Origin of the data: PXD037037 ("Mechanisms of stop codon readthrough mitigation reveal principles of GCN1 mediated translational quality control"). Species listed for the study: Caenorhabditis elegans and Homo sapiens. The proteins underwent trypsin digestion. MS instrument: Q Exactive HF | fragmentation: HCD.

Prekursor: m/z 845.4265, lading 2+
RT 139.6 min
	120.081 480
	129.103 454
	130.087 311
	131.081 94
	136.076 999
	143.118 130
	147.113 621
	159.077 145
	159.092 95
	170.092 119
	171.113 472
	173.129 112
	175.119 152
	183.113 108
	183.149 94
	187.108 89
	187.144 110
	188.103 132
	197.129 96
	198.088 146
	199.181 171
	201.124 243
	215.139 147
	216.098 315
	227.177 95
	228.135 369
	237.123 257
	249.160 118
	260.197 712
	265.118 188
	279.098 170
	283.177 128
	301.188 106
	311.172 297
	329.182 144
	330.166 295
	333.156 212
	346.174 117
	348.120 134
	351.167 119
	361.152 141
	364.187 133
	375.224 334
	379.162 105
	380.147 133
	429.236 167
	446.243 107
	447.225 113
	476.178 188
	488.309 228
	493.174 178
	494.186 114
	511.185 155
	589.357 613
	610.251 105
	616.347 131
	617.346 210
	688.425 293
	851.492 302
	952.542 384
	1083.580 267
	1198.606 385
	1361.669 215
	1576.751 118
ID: IGGTYDMTYVTLDIK
Reliability: near certain
Theoretical neutral mass: 1688.8331 Da
Precursor error: +3.1 ppm
Matched intensity: 77%
Bond coverage: 14 of 14
Order not fixed by the main ion series: none
Ions assigned: y1-H2O at 129.10, y1-NH3 at 130.09, int GT-CO at 131.08, imm. Y at 136.08, a2 at 143.12, y1 at 147.11, int GT at 159.08, b2 at 171.11, int VT-CO at 173.13, int VT-H2O at 183.11, int TL-CO at 187.14, int TL-H2O at 197.13, int GGT-H2O at 198.09, int VT at 201.12, int TL at 215.14, int GGT at 216.10, b3 at 228.14, int TY-CO at 237.12, y2 at 260.20, int TY at 265.12, int YD at 279.10, a4 at 301.19, b4-H2O at 311.17, b4 at 329.18, int TLD at 330.17, int TYV-H2O at 346.17, int DMT at 348.12, int TYV at 364.19, y3 at 375.22, int GGTY at 379.16, int TYD at 380.15, int VTLD at 429.24, y4 at 488.31, int TYDM at 511.19, y5 at 589.36, y6 at 688.43, y7 at 851.49, y8 at 952.54, y9 at 1083.58, y10 at 1198.61, y11 at 1361.67, y14 at 1576.75